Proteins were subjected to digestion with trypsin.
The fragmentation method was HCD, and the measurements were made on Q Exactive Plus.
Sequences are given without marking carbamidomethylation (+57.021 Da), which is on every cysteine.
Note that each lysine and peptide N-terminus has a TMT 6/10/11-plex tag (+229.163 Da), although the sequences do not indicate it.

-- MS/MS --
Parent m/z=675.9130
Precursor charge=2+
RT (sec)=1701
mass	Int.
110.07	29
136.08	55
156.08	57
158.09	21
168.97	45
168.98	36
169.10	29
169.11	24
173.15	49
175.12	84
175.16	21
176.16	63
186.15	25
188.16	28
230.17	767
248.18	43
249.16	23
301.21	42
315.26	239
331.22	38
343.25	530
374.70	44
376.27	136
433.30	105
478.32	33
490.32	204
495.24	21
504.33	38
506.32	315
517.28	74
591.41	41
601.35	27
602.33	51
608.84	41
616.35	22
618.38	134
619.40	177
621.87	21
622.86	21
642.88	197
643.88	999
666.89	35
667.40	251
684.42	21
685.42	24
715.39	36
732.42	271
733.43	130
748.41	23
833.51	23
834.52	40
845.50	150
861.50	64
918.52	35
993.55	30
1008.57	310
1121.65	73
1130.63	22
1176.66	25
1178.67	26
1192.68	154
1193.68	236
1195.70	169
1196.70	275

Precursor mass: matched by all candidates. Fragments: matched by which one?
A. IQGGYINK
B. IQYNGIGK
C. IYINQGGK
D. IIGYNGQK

The answer is IYINQGGK, option C. Matches (b and y ions) = 6 for A, 6 for B, 12 for C and 4 for D.

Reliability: 0.99
Fragment assignments:
y(1)	376.27
y(2)	433.30
y(3)	490.32
y(4)	618.38
y(5)	732.42
y(6)	845.50
y(7)	1008.57
b(1)	343.25
b(2)	506.32
b(3)	619.40
b(5)	861.50
b(6)	918.52
y(4)-NH3	601.35
y(5)-NH3	715.39
a(1)	315.26
a(2)	478.32
a(3)	591.41
prec-NH3^2	667.40
immonium Y	136.08
whole tag	230.17
Another precursor seems to contribute: ATDVMVAGK (2+), giving y(3) 504.33, b(3) 517.28, b(4) 616.35, y(6) 833.51